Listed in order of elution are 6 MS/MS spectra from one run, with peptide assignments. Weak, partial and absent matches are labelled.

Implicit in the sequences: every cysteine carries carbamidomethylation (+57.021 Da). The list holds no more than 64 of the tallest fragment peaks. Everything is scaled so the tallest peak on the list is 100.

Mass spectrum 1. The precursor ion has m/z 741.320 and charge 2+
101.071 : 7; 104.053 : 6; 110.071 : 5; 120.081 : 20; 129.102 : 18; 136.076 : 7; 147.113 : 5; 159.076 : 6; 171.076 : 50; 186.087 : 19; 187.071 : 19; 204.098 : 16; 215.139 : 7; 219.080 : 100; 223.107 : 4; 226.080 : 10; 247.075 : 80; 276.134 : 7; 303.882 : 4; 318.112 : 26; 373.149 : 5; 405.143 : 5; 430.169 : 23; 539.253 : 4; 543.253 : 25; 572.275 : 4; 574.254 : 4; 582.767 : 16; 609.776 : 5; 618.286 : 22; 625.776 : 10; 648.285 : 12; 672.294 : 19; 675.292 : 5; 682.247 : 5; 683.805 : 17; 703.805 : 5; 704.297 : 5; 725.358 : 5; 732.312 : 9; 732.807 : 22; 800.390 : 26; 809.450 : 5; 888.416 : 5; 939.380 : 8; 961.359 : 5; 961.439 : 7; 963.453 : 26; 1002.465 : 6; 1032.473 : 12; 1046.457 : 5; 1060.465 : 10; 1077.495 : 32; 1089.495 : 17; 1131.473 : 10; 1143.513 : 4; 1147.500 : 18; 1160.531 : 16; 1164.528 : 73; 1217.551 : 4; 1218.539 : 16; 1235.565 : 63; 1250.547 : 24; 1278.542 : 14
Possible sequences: no peptide assigned

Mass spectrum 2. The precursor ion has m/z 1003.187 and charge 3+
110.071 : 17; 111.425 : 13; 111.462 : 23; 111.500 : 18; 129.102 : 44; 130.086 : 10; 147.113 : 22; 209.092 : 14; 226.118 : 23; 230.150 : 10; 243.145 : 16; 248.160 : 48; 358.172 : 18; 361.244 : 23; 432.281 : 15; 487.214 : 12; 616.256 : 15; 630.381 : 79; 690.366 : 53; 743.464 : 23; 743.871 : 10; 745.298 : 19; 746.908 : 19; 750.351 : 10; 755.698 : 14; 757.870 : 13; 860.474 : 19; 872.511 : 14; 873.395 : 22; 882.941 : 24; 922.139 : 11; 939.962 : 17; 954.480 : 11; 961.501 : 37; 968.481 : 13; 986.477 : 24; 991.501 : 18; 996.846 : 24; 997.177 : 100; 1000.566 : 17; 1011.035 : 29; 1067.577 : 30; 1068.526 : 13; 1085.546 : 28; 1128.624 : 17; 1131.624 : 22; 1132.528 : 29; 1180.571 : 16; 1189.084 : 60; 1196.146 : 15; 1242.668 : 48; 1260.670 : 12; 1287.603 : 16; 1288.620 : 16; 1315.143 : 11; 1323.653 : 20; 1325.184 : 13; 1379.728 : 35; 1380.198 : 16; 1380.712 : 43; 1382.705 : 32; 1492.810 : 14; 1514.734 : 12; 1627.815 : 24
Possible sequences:
- NKDEEEKLVSN[Deamidated]NILHNQQELPTALTK isolated at M+1 [90%]
Assignments:
110.071 : 17 <imm. H>; 111.425 : 13 <?>; 111.462 : 23 <?>; 111.500 : 18 <?>; 129.102 : 44 <y1-H2O>; 130.086 : 10 <y1-NH3>; 147.113 : 22 <y1>; 209.092 : 14 <?>; 226.118 : 23 <b2-NH3>; 230.150 : 10 <y2-H2O>; 243.145 : 16 <b2>; 248.160 : 48 <y2>; 358.172 : 18 <b3>; 361.244 : 23 <y3>; 432.281 : 15 <y4>; 487.214 : 12 <b4>; 616.256 : 15 <b5>; 630.381 : 79 <y6>; 690.366 : 53 <y12++>; 743.464 : 23 <y7>; 743.871 : 10 <?>; 745.298 : 19 <b6>; 746.908 : 19 <y13++>; 750.351 : 10 <?>; 755.698 : 14 <?>; 757.870 : 13 <b13++>; 860.474 : 19 <y15++>; 872.511 : 14 <y8>; 873.395 : 22 <b7>; 882.941 : 24 <b15++>; 922.139 : 11 <y24+++>; 939.962 : 17 <b16++>; 954.480 : 11 <?>; 961.501 : 37 <y17++>; 968.481 : 13 <?>; 986.477 : 24 <b8>; 991.501 : 18 <?>; 996.846 : 24 <precursor-H2O+++>; 997.177 : 100 <precursor-NH3+++>; 1000.566 : 17 <y9>; 1011.035 : 29 <y18++>; 1067.577 : 30 <y19++>; 1068.526 : 13 <b9-NH3>; 1085.546 : 28 <b9>; 1128.624 : 17 <y10>; 1131.624 : 22 <y20++>; 1132.528 : 29 <?>; 1180.571 : 16 <b20-NH3++>; 1189.084 : 60 <b20++>; 1196.146 : 15 <y21++>; 1242.668 : 48 <y11>; 1260.670 : 12 <y22++>; 1287.603 : 16 <b11>; 1288.620 : 16 <?>; 1315.143 : 11 <b23-NH3++>; 1323.653 : 20 <b23++>; 1325.184 : 13 <y23++>; 1379.728 : 35 <y12>; 1380.198 : 16 <b24++>; 1380.712 : 43 <?>; 1382.705 : 32 <y24++>; 1492.810 : 14 <y13>; 1514.734 : 12 <b13>; 1627.815 : 24 <b14>

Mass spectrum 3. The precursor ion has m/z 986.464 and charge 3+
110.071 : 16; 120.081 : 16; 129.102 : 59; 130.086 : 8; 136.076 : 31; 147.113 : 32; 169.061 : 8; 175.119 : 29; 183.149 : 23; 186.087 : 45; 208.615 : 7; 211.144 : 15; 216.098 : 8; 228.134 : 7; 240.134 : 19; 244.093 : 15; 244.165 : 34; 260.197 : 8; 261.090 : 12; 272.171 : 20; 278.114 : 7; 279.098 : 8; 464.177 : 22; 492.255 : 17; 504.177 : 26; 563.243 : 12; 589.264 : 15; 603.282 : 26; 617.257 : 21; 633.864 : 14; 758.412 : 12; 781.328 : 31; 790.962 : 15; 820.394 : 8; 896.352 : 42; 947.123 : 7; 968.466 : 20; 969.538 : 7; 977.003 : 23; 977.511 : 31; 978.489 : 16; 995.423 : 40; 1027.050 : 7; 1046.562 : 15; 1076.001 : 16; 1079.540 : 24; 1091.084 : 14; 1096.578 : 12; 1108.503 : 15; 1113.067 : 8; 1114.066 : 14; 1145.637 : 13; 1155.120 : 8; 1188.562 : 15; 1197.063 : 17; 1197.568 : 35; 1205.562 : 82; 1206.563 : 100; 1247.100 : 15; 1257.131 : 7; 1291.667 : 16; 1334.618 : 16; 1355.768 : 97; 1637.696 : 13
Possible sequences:
- ANYDVLESQKGIGMN[Deamidated]EPLVDCEGYPR isolated at M+2 [65%]
- ANYDVLESQKGIGMNEPLVDCEGYPR isolated at M+3 [15%]
- ANYDVLESQ[Deamidated]KGIGMNEPLVDCEGYPR isolated at M+2 [5%]
Assignments (best match):
110.071 : 16 <?>; 120.081 : 16 <?>; 129.102 : 59 <?>; 130.086 : 8 <?>; 136.076 : 31 <imm. Y>; 147.113 : 32 <?>; 169.061 : 8 <b2-NH3>; 175.119 : 29 <y1>; 183.149 : 23 <?>; 186.087 : 45 <b2>; 208.615 : 7 <?>; 211.144 : 15 <?>; 216.098 : 8 <?>; 228.134 : 7 <GIG internal>; 240.134 : 19 <?>; 244.093 : 15 <?>; 244.165 : 34 <?>; 260.197 : 8 <?>; 261.090 : 12 <?>; 272.171 : 20 <y2>; 278.114 : 7 <?>; 279.098 : 8 <?>; 464.177 : 22 <b4>; 492.255 : 17 <y4>; 504.177 : 26 <VDCE internal>; 563.243 : 12 <b5>; 589.264 : 15 <?>; 603.282 : 26 <b11++>; 617.257 : 21 <?>; 633.864 : 14 <?>; 758.412 : 12 <?>; 781.328 : 31 <y6>; 790.962 : 15 <?>; 820.394 : 8 <?>; 896.352 : 42 <y7>; 947.123 : 7 <?>; 968.466 : 20 <y17++>; 969.538 : 7 <?>; 977.003 : 23 <?>; 977.511 : 31 <?>; 978.489 : 16 <?>; 995.423 : 40 <y8>; 1027.050 : 7 <?>; 1046.562 : 15 <?>; 1076.001 : 16 <y19++>; 1079.540 : 24 <?>; 1091.084 : 14 <?>; 1096.578 : 12 <?>; 1108.503 : 15 <y9>; 1113.067 : 8 <?>; 1114.066 : 14 <?>; 1145.637 : 13 <?>; 1155.120 : 8 <?>; 1188.562 : 15 <b11-NH3>; 1197.063 : 17 <y21++>; 1197.568 : 35 <y21++ iso1>; 1205.562 : 82 <b11>; 1206.563 : 100 <b11 iso1>; 1247.100 : 15 <?>; 1257.131 : 7 <?>; 1291.667 : 16 <?>; 1334.618 : 16 <y11>; 1355.768 : 97 <?>; 1637.696 : 13 <y14>

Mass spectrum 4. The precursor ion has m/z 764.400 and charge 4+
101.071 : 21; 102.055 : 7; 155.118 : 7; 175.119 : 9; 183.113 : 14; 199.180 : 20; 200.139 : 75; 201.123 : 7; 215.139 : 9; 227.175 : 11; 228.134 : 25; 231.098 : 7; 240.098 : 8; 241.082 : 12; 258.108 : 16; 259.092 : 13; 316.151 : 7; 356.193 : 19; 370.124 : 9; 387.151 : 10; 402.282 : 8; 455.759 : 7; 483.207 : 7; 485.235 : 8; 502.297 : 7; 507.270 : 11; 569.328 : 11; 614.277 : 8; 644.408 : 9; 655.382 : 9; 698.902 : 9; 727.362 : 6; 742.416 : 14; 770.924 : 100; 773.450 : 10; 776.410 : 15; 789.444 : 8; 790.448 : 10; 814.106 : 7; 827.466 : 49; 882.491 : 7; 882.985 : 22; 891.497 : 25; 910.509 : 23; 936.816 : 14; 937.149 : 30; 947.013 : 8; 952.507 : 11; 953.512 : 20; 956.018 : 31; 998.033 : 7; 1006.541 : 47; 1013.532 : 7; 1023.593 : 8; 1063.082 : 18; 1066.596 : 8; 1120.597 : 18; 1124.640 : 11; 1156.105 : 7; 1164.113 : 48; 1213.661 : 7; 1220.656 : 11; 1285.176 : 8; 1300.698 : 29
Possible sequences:
- NLQEEISDLTEQLGSSGKTIHELEKVR isolated at M+1 [99%]
Assignments:
101.071 : 21 <imm. Q>; 102.055 : 7 <imm. E>; 155.118 : 7 <?>; 175.119 : 9 <y1>; 183.113 : 14 <IS-H2O internal>; 199.180 : 20 <?>; 200.139 : 75 <a2>; 201.123 : 7 <IS internal>; 215.139 : 9 <LT internal>; 227.175 : 11 <?>; 228.134 : 25 <b2>; 231.098 : 7 <TE internal>; 240.098 : 8 <QE-H2O internal>; 241.082 : 12 <EE-H2O internal>; 258.108 : 16 <QE internal>; 259.092 : 13 <EE internal>; 316.151 : 7 <ISD internal>; 356.193 : 19 <b3>; 370.124 : 9 <?>; 387.151 : 10 <QEE internal>; 402.282 : 8 <y3>; 455.759 : 7 <y7++>; 483.207 : 7 <?>; 485.235 : 8 <b4>; 502.297 : 7 <?>; 507.270 : 11 <?>; 569.328 : 11 <?>; 614.277 : 8 <b5>; 644.408 : 9 <y5>; 655.382 : 9 <y11++>; 698.902 : 9 <y12++>; 727.362 : 6 <b6>; 742.416 : 14 <y13++>; 770.924 : 100 <y14++>; 773.450 : 10 <y6>; 776.410 : 15 <y21+++>; 789.444 : 8 <?>; 790.448 : 10 <?>; 814.106 : 7 <y22+++>; 827.466 : 49 <y15++>; 882.491 : 7 <y16-H2O++>; 882.985 : 22 <y16-NH3++>; 891.497 : 25 <y16++>; 910.509 : 23 <y7>; 936.816 : 14 <?>; 937.149 : 30 <?>; 947.013 : 8 <y17-H2O++>; 952.507 : 11 <?>; 953.512 : 20 <?>; 956.018 : 31 <y17++>; 998.033 : 7 <y18-NH3++>; 1006.541 : 47 <y18++>; 1013.532 : 7 <?>; 1023.593 : 8 <y8>; 1063.082 : 18 <y19++>; 1066.596 : 8 <?>; 1120.597 : 18 <y20++>; 1124.640 : 11 <y9>; 1156.105 : 7 <?>; 1164.113 : 48 <y21++>; 1213.661 : 7 <?>; 1220.656 : 11 <y22++>; 1285.176 : 8 <y23++>; 1300.698 : 29 <?>

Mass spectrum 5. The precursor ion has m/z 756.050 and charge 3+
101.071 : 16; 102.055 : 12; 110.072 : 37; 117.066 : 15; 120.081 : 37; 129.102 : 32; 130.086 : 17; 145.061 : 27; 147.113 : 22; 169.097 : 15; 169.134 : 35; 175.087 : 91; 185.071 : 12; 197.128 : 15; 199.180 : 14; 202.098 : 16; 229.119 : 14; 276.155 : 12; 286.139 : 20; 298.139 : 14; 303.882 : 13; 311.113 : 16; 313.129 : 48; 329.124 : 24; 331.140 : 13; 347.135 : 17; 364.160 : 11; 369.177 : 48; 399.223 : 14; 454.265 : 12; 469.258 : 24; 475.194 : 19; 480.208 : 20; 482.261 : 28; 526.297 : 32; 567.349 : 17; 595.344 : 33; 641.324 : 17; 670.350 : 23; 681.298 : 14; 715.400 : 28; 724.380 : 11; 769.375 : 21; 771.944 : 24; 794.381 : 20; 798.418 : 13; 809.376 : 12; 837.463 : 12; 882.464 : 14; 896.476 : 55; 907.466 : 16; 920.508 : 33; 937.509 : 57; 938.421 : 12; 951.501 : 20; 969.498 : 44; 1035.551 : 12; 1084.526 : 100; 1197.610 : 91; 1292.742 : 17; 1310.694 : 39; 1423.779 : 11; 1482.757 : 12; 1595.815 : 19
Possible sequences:
- GSW[Oxidation]QPVGDLLIDSLQDHLEK [70%]
Assignments:
101.071 : 16 <imm. Q>; 102.055 : 12 <imm. E>; 110.072 : 37 <imm. H>; 117.066 : 15 <a2>; 120.081 : 37 <?>; 129.102 : 32 <y1-H2O>; 130.086 : 17 <y1-NH3>; 145.061 : 27 <b2>; 147.113 : 22 <y1>; 169.097 : 15 <?>; 169.134 : 35 <PV-CO internal>; 175.087 : 91 <?>; 185.071 : 12 <?>; 197.128 : 15 <PV internal>; 199.180 : 14 <?>; 202.098 : 16 <?>; 229.119 : 14 <DL internal>; 276.155 : 12 <y2>; 286.139 : 20 <GDL internal>; 298.139 : 14 <?>; 303.882 : 13 <?>; 311.113 : 16 <?>; 313.129 : 48 <?>; 329.124 : 24 <b3-H2O>; 331.140 : 13 <W[Oxidation]Q internal>; 347.135 : 17 <b3>; 364.160 : 11 <?>; 369.177 : 48 <PVGD internal>; 399.223 : 14 <GDLL internal>; 454.265 : 12 <?>; 469.258 : 24 <?>; 475.194 : 19 <b4>; 480.208 : 20 <?>; 482.261 : 28 <PVGDL internal>; 526.297 : 32 <y4>; 567.349 : 17 <?>; 595.344 : 33 <PVGDLL internal>; 641.324 : 17 <y5>; 670.350 : 23 <?>; 681.298 : 14 <?>; 715.400 : 28 <?>; 724.380 : 11 <?>; 769.375 : 21 <?>; 771.944 : 24 <?>; 794.381 : 20 <?>; 798.418 : 13 <y14++>; 809.376 : 12 <?>; 837.463 : 12 <?>; 882.464 : 14 <y7>; 896.476 : 55 <y16++>; 907.466 : 16 <?>; 920.508 : 33 <?>; 937.509 : 57 <?>; 938.421 : 12 <?>; 951.501 : 20 <?>; 969.498 : 44 <y8>; 1035.551 : 12 <?>; 1084.526 : 100 <y9>; 1197.610 : 91 <y10>; 1292.742 : 17 <?>; 1310.694 : 39 <y11>; 1423.779 : 11 <y12>; 1482.757 : 12 <?>; 1595.815 : 19 <y14>

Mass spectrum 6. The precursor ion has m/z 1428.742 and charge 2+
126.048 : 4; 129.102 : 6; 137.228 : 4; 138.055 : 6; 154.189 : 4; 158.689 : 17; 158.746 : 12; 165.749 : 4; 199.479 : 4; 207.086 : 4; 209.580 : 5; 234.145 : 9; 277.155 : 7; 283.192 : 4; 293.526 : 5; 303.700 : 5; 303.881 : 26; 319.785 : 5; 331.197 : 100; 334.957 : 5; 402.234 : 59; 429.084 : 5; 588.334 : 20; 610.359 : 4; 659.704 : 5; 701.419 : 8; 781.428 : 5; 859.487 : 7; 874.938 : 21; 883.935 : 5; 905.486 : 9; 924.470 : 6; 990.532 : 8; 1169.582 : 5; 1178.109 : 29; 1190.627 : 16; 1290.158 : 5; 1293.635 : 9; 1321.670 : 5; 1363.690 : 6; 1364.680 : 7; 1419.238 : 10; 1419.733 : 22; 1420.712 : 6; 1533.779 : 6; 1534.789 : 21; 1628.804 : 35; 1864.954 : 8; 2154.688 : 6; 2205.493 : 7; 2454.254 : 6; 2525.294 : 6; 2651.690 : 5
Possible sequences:
- IYFPIRDSWNAGIMTVMSALSVAPSK isolated at M+2 [95%]
Assignments:
126.048 : 4 <?>; 129.102 : 6 <y1-H2O>; 137.228 : 4 <?>; 138.055 : 6 <?>; 154.189 : 4 <?>; 158.689 : 17 <?>; 158.746 : 12 <?>; 165.749 : 4 <?>; 199.479 : 4 <?>; 207.086 : 4 <?>; 209.580 : 5 <?>; 234.145 : 9 <y2>; 277.155 : 7 <b2>; 283.192 : 4 <?>; 293.526 : 5 <?>; 303.700 : 5 <?>; 303.881 : 26 <?>; 319.785 : 5 <?>; 331.197 : 100 <y3>; 334.957 : 5 <?>; 402.234 : 59 <y4>; 429.084 : 5 <?>; 588.334 : 20 <y6>; 610.359 : 4 <?>; 659.704 : 5 <?>; 701.419 : 8 <y7>; 781.428 : 5 <?>; 859.487 : 7 <y9>; 874.938 : 21 <?>; 883.935 : 5 <?>; 905.486 : 9 <b7>; 924.470 : 6 <?>; 990.532 : 8 <y10>; 1169.582 : 5 <?>; 1178.109 : 29 <?>; 1190.627 : 16 <?>; 1290.158 : 5 <?>; 1293.635 : 9 <?>; 1321.670 : 5 <?>; 1363.690 : 6 <b11>; 1364.680 : 7 <?>; 1419.238 : 10 <?>; 1419.733 : 22 <?>; 1420.712 : 6 <b12>; 1533.779 : 6 <b13>; 1534.789 : 21 <b13 iso1>; 1628.804 : 35 <?>; 1864.954 : 8 <b16>; 2154.688 : 6 <?>; 2205.493 : 7 <?>; 2454.254 : 6 <?>; 2525.294 : 6 <?>; 2651.690 : 5 <?>

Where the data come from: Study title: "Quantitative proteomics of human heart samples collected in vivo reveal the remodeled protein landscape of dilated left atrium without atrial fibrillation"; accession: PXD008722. Species: Homo sapiens. Recorded for this sample: material: right atrium biopsy; clinical group: mitral valve regurgitation; fraction: 8. Proteins were proteolysed with trypsin. MS/MS on Q Exactive, fragmentation by HCD.